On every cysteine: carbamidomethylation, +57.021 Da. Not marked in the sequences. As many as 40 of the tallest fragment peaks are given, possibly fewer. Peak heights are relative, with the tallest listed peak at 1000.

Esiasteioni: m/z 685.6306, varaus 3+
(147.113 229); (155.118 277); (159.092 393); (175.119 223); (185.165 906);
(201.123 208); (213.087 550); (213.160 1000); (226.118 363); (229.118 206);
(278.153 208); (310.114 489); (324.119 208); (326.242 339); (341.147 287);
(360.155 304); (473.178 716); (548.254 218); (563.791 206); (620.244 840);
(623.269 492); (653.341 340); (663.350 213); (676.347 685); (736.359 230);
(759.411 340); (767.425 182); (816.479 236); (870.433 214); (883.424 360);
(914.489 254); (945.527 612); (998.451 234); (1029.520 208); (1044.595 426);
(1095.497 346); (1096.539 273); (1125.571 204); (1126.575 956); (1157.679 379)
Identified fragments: 147.113 [y1]; 278.153 [y2]; 310.114 [b2]; 341.147 [internal PQD]; 360.155 [internal PDF]; 473.178 [b3]; 548.254 [y9^2]; 620.244 [b4]; 623.269 [y5]; 736.359 [y6]; 883.424 [y7]; 998.451 [y8]; 1095.497 [y9]
Shortlist:
1) [+43.0058]-EHYFPQDPDFITDEMK - favoured, 80%
2) anything else - outside chance, 20%

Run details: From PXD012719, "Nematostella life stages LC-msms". Organism: Nematostella vectensis. Digestion enzyme: trypsin. Run on Q Exactive, fragmented with HCD.